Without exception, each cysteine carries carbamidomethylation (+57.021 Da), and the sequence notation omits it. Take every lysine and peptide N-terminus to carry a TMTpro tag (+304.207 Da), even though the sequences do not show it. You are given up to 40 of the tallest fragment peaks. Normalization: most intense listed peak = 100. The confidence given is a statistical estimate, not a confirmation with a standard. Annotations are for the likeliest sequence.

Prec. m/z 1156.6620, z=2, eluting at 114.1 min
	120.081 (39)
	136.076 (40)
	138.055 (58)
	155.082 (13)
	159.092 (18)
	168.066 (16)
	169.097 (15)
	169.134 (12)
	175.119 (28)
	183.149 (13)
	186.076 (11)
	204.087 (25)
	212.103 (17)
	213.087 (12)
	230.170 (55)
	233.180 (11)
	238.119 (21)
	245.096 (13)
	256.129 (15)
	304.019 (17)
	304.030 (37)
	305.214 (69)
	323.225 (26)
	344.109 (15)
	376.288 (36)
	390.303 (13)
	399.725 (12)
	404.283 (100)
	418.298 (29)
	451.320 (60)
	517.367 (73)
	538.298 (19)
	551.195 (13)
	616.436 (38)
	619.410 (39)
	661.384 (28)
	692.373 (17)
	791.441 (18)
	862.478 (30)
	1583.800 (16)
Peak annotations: 175.119 y(1); 538.298 y(4); 1583.800 y(15); 404.283 b(1); 517.367 b(2); 616.436 b(3); 376.288 a(1); 136.076 Imm-Y; 305.214 cleaved tag
Ranking:
1. VLVLGSGYVSGPVLEYLSR [90%]
Mods: only the fixed ones
Chemical formula: C101[13C]7H175N23[15N]2O30
Bonds covered: 6 of 18
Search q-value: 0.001
Neutral mass: 2311.309 Da
Order taken from the database: G5-E15, Y16-S18

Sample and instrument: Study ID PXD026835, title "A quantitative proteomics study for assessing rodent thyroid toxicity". Species sampled: Rattus norvegicus. Recorded for this sample: strain: Wistar (RjHan:WI), male; material: liver; fraction: 2. The protein sample was treated with trypsin for digestion. The fragmentation method was HCD, and the measurements were made on Q Exactive HF.